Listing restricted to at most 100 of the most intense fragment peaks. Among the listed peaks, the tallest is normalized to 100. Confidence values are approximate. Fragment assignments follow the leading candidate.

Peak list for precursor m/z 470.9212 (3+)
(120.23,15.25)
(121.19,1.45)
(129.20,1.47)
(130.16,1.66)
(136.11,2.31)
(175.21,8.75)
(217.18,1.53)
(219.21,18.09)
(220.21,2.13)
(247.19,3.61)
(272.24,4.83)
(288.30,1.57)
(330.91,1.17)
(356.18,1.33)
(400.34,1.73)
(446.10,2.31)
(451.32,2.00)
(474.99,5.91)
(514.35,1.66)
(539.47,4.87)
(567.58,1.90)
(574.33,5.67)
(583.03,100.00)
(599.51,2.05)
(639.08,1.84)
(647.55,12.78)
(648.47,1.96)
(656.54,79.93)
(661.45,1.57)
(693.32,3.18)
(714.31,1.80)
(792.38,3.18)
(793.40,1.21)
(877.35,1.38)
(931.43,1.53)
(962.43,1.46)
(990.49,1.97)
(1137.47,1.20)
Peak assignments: immonium F = 120.23, immonium Y = 136.11, y1+ = 175.21, a2+ = 219.21, b2+ = 247.19, y3+ = 451.32, y7++ = 474.99, y8++ = 539.47, y9++ = 583.03, y10-H2O++ = 647.55, y10++ = 656.54, y5+ = 693.32, y6+ = 792.38, y6+ isotope = 793.40
Proposed peptides:
  VFSERVNQYLR - confident, 99%
Modifications: none
Formula: C63H99N19O18
Matched intensity: 85%
Bonds covered: 8 of 10
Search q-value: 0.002
Measured neutral mass: 1409.742 Da
Stretches of unproven order: N7-Q8, Y9-L10

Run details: Protease: trypsin. Mass spectrometer: Orbitrap Fusion. Fragmentation method: HCD. Fragment m/z values are accurate only to about 0.5.